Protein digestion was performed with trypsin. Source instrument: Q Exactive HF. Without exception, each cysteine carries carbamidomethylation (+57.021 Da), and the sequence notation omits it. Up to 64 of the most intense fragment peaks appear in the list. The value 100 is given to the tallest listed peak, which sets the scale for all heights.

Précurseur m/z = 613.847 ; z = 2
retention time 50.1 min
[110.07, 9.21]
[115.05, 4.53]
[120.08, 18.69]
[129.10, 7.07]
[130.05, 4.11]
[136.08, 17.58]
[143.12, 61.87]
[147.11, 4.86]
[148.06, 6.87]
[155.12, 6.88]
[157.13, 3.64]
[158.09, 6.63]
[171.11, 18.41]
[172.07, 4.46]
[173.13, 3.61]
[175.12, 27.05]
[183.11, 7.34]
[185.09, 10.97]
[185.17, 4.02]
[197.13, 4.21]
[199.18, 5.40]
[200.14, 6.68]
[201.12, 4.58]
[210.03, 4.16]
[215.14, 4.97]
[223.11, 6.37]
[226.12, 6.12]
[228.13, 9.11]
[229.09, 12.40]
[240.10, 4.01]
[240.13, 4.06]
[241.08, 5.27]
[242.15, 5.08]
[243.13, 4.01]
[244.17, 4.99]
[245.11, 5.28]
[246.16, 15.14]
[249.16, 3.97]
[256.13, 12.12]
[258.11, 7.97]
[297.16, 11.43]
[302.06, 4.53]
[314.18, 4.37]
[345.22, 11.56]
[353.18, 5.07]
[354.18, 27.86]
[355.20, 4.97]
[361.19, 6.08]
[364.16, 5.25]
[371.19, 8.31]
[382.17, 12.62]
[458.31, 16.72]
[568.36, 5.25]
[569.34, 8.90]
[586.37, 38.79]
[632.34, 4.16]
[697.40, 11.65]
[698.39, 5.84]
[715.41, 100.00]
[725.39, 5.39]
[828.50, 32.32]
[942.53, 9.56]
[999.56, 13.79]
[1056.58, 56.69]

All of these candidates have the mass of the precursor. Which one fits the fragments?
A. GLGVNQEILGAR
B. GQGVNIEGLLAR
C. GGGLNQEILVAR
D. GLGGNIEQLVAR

D. The number of matched b and y ions is 6 for A, 2 for B, 8 for C and 12 for D.

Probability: 0.99
Annotated peaks:
ion	m/z
int. GG	115.05
a2	143.12
y1-NH3	158.09
b2	171.11
int. GN	172.07
y1	175.12
a3	200.14
int. IE-CO	215.14
b3	228.13
int. GGN	229.09
int. EQ-H2O	240.10
int. QL	242.15
int. IE	243.13
y2	246.16
int. EQ	258.11
y3	345.22
int. IEQ-H2O	353.18
int. IEQ	371.19
b5-NH3	382.17
y4	458.31
y5-NH3	569.34
y5	586.37
y6-H2O	697.40
y6-NH3	698.39
y6	715.41
y7	828.50
y8	942.53
y9	999.56
y10	1056.58